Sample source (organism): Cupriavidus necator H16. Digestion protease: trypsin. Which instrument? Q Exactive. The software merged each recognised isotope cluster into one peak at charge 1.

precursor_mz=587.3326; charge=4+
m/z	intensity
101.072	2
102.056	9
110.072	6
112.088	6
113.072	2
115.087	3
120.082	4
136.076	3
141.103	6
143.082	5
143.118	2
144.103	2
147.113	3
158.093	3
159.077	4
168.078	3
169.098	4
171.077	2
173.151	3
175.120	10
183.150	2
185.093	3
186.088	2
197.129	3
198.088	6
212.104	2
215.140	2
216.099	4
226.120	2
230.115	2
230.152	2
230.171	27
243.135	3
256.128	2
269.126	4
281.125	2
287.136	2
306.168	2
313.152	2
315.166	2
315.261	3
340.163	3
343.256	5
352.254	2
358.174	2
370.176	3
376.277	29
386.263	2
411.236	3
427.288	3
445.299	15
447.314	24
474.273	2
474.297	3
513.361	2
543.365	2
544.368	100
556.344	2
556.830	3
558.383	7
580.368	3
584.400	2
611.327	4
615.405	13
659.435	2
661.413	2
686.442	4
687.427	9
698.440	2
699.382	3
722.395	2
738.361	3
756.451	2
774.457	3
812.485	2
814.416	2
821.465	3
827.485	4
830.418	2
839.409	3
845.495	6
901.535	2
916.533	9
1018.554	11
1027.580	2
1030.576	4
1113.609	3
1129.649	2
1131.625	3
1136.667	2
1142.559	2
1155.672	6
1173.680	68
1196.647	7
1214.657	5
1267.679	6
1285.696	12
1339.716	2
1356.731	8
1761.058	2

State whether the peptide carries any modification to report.
Yes. Mods: a TMT 6/10/11-plex tag on K2 and a TMT 6/10/11-plex tag on K21.

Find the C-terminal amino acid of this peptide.
Lysine, K.

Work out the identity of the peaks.
E immonium: 102.056
int(AA-28): 115.087
int(AP-28): 141.103
int(AA): 143.082
int(AN-28): 158.093
int(SA): 159.077
int(AP): 169.098
int(AN): 186.088
int(NT-18): 198.088
int(SAA-18): 212.104
int(IE-28): 215.140
int(NT): 216.099
int(SAA): 230.115
cleaved tag: 230.171
int(IE): 243.135
int(ANT-18): 269.126
int(ANT): 287.136
int(TAAA): 315.166
int(AANT): 358.174
y1: 376.277
b2-18: 427.288
b2: 445.299
y2: 447.314
y3: 544.368
b3: 558.383
y4: 615.405
a4: 659.435
y5: 686.442
b4: 687.427
b5-18: 756.451
b5: 774.457
b6-18: 827.485
b6: 845.495
y8: 901.535
b7: 916.533
b8: 1030.576
b9-18: 1113.609
b9: 1131.625
b10-18: 1214.657
b11-18: 1285.696
b12-18: 1356.731

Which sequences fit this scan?
SK[+229.1629]IESAANTTAAAGSAAAPAK[+229.1629]
Confidence: confident
Other possibilities: none in contention

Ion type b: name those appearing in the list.
b2, b3, b4, b5, b6, b7, b8 and b9.